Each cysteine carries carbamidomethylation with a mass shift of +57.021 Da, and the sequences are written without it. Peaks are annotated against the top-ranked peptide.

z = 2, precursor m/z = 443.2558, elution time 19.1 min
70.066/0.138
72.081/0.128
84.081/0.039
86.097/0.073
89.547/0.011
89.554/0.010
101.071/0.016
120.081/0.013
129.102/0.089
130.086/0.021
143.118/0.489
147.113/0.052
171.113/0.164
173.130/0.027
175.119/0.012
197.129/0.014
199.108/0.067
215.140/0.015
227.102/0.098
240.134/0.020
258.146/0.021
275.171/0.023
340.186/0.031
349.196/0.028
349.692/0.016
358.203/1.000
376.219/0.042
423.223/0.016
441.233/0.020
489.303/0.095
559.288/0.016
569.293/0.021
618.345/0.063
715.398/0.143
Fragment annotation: y1 +K (147.113); y2 +Q (275.171); y3 +T (376.219); y4 +L (489.303); y5 +E (618.345); y6 +P (715.398); y6++ (358.203); b2 +AV (171.113); y1-H2O (129.102); y1-NH3 (130.086); y2-NH3 (258.146); y6-H2O++ (349.196); y6-NH3++ (349.692); a2 (143.118); int VP (197.129); int PE-CO (199.108); int LT (215.140); int PE (227.102); int PEL (340.186); int PELT (441.233); int PELTQ (569.293); Imm-P (70.066); Imm-V (72.081); Imm-K-NH3 (84.081); Imm-L/I (86.097); Imm-Q (101.071)
Leading candidate: AVPELTQK
Chance of being right: 0.99
Lower-ranked matches: none found
Elemental formula: C39H68N10O13
Theoretical neutral mass: 884.4967 Da
Bond coverage: 6 of 7
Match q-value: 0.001
Protein's organism: Psylliodes chrysocephalus
Precursor neutral mass: 884.497 Da

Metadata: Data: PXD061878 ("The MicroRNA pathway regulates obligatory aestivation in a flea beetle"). Organism(s): Psylliodes chrysocephalus. Recorded for this sample: material: whole body, adult females (pool of 4). The digest was prepared with trypsin. Peptides were fragmented with HCD and the spectra were recorded on Q Exactive.